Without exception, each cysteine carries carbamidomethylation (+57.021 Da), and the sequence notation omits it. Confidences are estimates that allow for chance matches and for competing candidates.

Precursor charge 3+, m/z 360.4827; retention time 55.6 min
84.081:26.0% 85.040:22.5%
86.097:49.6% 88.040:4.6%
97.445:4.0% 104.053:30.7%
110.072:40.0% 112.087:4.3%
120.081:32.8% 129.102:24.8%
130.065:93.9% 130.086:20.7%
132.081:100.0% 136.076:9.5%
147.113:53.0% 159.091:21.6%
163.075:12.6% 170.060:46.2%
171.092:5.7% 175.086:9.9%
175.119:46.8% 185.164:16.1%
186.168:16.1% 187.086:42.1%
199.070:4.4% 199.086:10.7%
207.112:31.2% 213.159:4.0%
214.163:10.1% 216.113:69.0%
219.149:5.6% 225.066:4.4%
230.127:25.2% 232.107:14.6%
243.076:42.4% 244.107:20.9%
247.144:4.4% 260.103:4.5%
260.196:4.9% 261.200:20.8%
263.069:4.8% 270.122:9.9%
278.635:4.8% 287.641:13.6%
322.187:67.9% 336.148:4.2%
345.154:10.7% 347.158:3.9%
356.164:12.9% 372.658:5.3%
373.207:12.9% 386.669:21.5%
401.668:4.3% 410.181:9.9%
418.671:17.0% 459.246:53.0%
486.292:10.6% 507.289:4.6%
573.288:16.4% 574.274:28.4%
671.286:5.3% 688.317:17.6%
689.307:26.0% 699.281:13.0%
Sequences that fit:
1) GWM(ox)DN(deam)HFR	very strong
Modifications: oxidation on M3 and deamidation on N5 | Matched intensity: 39% | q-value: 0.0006
Assignments:
| m/z | ion |
|---|---|
| 88.040 | imm(D) |
| 104.053 | imm(M) |
| 110.072 | imm(H) |
| 112.087 | imm(R-NH3) |
| 120.081 | imm(F) |
| 159.091 | imm(W) |
| 175.119 | y1 |
| 216.113 | a2 |
| 230.127 | y3²⁺ |
| 244.107 | b2 |
| 287.641 | y4²⁺ |
| 322.187 | y2 |
| 336.148 | y5-H2O²⁺ |
| 345.154 | y5²⁺ |
| 386.669 | y6-CH4SO²⁺ |
| 418.671 | y6²⁺ |
| 459.246 | y3 |
| 574.274 | y4 |
| 671.286 | y5-H2O |
| 689.307 | y5 |

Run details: Proteins were proteolysed with trypsin. The measurements were made on Q Exactive Plus.